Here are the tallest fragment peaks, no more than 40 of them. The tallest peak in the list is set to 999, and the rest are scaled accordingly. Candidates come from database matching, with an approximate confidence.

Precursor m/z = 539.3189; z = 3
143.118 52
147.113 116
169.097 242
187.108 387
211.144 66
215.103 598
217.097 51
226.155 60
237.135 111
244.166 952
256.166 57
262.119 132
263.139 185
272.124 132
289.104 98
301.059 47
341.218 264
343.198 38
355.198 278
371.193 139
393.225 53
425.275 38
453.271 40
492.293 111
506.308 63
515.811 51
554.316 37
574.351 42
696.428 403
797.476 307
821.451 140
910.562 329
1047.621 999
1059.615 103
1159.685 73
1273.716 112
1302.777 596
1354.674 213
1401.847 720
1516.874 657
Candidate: VDVGVVHLTPLIEPK (prob. 0.99)
Formula: C75H126N18O21 | Precursor error: +0.2 ppm | Backbone bonds with an ion: 11 of 14 | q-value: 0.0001 | Taxon: Mus musculus | Observed mass: 1614.935 Da
Assignments: 1047.621 -> y(9) | 244.166 -> y(2) | 1401.847 -> y(13) | 1516.874 -> y(14) | 215.103 -> b(2) | 1302.777 -> y(12) | 696.428 -> y(6) | 187.108 -> y(3)++ | 910.562 -> y(8) | 797.476 -> y(7) | 355.198 -> y(3)-H2O | 371.193 -> b(4) | 272.124 -> internal DVG | 147.113 -> y(1) | 237.135 -> internal VH | 211.144 -> internal PL | 226.155 -> y(2)-H2O | 256.166 -> internal VGV | 393.225 -> internal GVVH | 453.271 -> internal PLIE | 425.275 -> internal LTPL | 343.198 -> a(4)

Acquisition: Biological source: Mus musculus. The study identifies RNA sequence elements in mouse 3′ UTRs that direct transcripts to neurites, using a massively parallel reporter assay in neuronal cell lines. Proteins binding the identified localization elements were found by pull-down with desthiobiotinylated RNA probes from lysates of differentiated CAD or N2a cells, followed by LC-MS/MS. Sample conditions: material: RNA pull-down eluate from differentiated neuronal cell lysate; extract: desthiobiotinylated RNA affinity purification. Proteins were digested with trypsin. MS used: Q Exactive HF. The peak lists were processed by MaxQuant, which moves fragments of known charge to their 1+ m/z.